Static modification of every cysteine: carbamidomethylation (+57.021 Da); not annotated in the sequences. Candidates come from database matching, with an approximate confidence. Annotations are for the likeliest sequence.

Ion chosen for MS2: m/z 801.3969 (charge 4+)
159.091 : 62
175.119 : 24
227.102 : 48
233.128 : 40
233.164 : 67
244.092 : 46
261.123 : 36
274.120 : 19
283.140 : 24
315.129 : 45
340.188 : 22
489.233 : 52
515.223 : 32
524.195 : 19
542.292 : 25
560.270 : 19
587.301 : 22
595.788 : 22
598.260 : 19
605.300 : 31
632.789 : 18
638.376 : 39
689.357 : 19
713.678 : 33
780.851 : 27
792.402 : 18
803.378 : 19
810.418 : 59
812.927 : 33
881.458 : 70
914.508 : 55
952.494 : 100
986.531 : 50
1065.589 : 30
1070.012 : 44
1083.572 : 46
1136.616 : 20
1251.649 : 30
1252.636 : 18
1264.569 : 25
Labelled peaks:
175.12 → y1 +R
638.38 → y6
810.42 → y8 +GD
881.46 → y9 +A
952.49 → y10 +A
1065.59 → y11 +L
1136.62 → y12 +A
1251.65 → y13 +D
812.93 → y16++ +PYL
542.29 → y16+++
244.09 → b2 +QD
315.13 → b3 +A
1264.57 → b12
632.79 → b12++
792.40 → y8-H2O
524.20 → b5-NH3
780.85 → b15-H2O++
227.10 → int. PE
233.13 → int. PY-CO
261.12 → int. PY
340.19 → int. PEL
489.23 → int. PYLD
560.27 → int. PYLDA
Assignment: QDAPELIDSHASDAQPYLDALAAGDHALAAR, probability 90%
Modified residues: none
Formula: C137H212N40O49
Calculated mass: 3201.5327 Da
Explained intensity: 59%
Protein's organism: Ruegeria pomeroyi
Precursor neutral mass: 3201.558 Da

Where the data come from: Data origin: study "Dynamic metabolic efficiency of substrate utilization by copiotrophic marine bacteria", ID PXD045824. The study's record names Alteromonas macleodii and Ruegeria pomeroyi DSS-3. Recorded for this sample: strain: DSS-3; material: cells; medium: acetate. For digestion, trypsin was used. Tandem mass spectra were obtained on Orbitrap Fusion.